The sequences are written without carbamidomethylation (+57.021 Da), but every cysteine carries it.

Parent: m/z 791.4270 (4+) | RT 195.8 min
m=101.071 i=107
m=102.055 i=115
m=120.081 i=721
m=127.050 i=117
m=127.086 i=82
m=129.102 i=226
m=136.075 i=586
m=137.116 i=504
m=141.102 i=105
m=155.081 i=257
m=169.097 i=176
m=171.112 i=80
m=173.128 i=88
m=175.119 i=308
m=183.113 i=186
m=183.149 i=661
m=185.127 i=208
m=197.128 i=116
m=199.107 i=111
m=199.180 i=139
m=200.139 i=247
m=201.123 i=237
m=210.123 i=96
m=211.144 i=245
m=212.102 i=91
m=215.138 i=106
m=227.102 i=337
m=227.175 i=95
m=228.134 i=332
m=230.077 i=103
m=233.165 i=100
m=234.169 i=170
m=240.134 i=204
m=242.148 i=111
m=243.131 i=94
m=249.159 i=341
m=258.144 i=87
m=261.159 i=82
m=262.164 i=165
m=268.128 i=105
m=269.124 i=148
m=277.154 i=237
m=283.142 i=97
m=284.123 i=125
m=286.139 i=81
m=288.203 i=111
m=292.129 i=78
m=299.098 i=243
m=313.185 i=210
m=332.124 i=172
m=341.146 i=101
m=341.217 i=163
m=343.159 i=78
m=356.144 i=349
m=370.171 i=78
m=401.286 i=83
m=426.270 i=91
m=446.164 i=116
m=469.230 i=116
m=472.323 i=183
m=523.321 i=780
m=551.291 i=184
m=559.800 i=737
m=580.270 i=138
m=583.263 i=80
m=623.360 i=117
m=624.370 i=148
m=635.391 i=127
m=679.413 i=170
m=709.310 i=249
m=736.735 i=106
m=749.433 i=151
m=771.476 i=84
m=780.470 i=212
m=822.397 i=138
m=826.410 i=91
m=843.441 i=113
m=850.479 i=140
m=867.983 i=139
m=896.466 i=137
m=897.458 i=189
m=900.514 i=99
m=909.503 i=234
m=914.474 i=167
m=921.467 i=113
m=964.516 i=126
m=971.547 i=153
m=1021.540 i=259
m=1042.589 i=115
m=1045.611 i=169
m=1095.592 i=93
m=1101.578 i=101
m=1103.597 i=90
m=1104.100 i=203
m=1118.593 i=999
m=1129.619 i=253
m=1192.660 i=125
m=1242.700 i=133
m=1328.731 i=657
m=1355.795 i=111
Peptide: QYKLFYAPAAGGPEELVPIPGNTNYAILR
Conf.: near certain, 99%
Modified residues: none
Formula: C148H224N36O41
Calculated monoisotopic mass: 3161.6550 Da
Precursor error: +7.6 ppm
Explained intensity: 38%
Bonds covered: 14 of 28
Source protein: Collagen alpha-1(XII) chain (COL12A1, Q99715)
Protein positions: 1873-1901
Protein's organism: Homo sapiens
Observed mass: 3161.679 Da
Order not fixed by the main ion series: Q1-Y2, K3-Y6, P8-V17, P18-I19
Fragment assignments: a1 (101.071) | Imm-E (102.055) | Imm-F (120.081) | Imm-Y (136.075) | y1 (175.119) | int(GGP) (212.102) | int(APA) (240.134) | int(PGN) (269.124) | int(AGGP) (283.142) | int(GPE) (284.123) | y2 (288.203) | b2 (292.129) | int(GGPE) (341.146) | int(PEE) (356.144) | int(PGNT) (370.171) | y3 (401.286) | int(PEEL) (469.230) | y4 (472.323) | y10-17^2 (551.291) | y10^2 (559.800) | y5 (635.391) | y6 (749.433) | b6-17 (826.410) | b6 (843.441) | y7 (850.479) | b7-18 (896.466) | b7 (914.474) | y8 (964.516) | y9 (1021.540) | y10 (1118.593) | y12 (1328.731)

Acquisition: The sample material stems from Homo sapiens. Conditions of this sample: material: breast tumour tissue (FFPE) spiked with super-SILAC mix. Proteins were digested with trypsin. How were the ions fragmented? By HCD.